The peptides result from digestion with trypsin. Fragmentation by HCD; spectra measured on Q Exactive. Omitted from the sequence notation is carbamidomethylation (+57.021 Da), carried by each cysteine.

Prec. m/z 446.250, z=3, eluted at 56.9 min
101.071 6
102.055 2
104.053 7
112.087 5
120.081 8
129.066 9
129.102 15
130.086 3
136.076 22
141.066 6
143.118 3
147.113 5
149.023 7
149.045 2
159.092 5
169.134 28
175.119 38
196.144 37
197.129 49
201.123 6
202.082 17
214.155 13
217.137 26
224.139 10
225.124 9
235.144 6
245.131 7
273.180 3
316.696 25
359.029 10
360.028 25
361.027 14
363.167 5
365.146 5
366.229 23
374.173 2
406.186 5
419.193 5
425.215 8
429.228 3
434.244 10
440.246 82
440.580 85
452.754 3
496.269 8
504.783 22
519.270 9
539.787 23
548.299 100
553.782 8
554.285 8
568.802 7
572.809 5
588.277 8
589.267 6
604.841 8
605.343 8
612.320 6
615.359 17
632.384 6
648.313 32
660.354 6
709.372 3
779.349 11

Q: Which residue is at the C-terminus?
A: It is arginine (R).

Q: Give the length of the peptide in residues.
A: Residue count: 11.

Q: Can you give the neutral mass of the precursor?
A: It is 1335.728 Da, since (m/z − 1.00728) × 3 gives that value.

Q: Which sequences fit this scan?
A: QLSNYVSTLRR (confidence 0.99)

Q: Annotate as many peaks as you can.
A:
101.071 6 a1
102.055 2 unknown
104.053 7 unknown
112.087 5 immonium R-NH3
120.081 8 unknown
129.066 9 unknown
129.102 15 unknown
130.086 3 unknown
136.076 22 immonium Y
141.066 6 unknown
143.118 3 unknown
147.113 5 unknown
149.023 7 unknown
149.045 2 unknown
159.092 5 unknown
169.134 28 unknown
175.119 38 y1
196.144 37 unknown
197.129 49 unknown
201.123 6 int LS
202.082 17 int SN
214.155 13 a2
217.137 26 unknown
224.139 10 b2-H2O
225.124 9 b2-NH3
235.144 6 unknown
245.131 7 unknown
273.180 3 y4 2+
316.696 25 y5 2+
359.029 10 unknown
360.028 25 unknown
361.027 14 unknown
363.167 5 unknown
365.146 5 int SNY
366.229 23 y6 2+
374.173 2 unknown
406.186 5 unknown
419.193 5 unknown
425.215 8 b4-H2O
429.228 3 unknown
434.244 10 unknown
440.246 82 prec-H2O 3+
440.580 85 prec-H2O 3+ iso1
452.754 3 unknown
496.269 8 y8-NH3 2+
504.783 22 y8 2+
519.270 9 unknown
539.787 23 y9-NH3 2+
548.299 100 y9 2+
553.782 8 unknown
554.285 8 unknown
568.802 7 unknown
572.809 5 b10-H2O 2+
588.277 8 b5-H2O
589.267 6 b5-NH3
604.841 8 y10 2+
605.343 8 y10 2+ iso1
612.320 6 unknown
615.359 17 y5-NH3
632.384 6 y5
648.313 32 unknown
660.354 6 unknown
709.372 3 unknown
779.349 11 unknown

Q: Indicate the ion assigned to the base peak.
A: At m/z 548.299: y9 2+, corresponding to the last 9 residues (SNYVSTLRR), charge 2+.

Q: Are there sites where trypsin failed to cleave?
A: Missed sites: 1, after R10.

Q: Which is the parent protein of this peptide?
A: Ferritin (NEMVEDRAFT_v1g123261, A7SM22), residues 135 to 145.

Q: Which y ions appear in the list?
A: y1, y4, y5, y6, y8, y9 and y10.